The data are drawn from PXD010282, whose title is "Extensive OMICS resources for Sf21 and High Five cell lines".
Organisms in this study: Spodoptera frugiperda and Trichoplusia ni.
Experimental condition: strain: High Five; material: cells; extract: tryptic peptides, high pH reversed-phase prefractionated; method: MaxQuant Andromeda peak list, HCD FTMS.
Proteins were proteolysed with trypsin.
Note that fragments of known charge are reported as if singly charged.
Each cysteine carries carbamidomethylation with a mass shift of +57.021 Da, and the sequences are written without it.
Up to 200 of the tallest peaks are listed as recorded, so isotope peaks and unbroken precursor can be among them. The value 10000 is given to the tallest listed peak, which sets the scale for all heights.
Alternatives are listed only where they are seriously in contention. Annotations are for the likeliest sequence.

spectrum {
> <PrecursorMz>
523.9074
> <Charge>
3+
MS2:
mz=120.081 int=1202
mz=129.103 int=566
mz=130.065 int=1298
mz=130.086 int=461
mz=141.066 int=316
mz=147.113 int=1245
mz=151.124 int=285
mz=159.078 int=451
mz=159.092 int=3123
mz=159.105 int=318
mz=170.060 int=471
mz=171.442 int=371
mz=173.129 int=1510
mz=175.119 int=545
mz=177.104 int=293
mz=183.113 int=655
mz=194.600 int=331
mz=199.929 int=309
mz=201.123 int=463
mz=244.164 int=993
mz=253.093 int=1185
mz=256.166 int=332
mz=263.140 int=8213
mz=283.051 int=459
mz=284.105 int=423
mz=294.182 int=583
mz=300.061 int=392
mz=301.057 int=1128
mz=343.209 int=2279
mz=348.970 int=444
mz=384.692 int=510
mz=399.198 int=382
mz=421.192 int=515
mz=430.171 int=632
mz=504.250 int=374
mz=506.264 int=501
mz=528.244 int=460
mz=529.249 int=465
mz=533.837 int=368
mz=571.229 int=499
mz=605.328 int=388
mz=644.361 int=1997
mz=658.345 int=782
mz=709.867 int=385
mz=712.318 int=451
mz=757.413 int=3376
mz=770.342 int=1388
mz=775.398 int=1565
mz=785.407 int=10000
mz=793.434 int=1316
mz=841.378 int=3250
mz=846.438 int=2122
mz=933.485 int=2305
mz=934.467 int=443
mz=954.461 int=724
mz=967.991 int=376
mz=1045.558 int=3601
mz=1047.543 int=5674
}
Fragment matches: 147.113 -> y(1); 399.198 -> y(3); 528.244 -> y(4); 770.342 -> y(6); 841.378 -> y(7); 421.192 -> y(7)^2; 954.461 -> y(8); 430.171 -> b(3); 129.103 -> y(1)-H2O; 130.086 -> y(1)-NH3; 284.105 -> b(2)-NH3; 159.092 -> imm(W)
Peptide call: WNEWIANQEHDK (prob. 99%)
Elemental formula: C70H96N20O22 | Precursor mass error: -0.3 ppm | Bonds covered: 7 of 11 | Protein's organism: Trichoplusia ni | Measured neutral mass: 1568.700 Da | Order not fixed by the main ion series: W1-E3, N7-Q8, H10-D11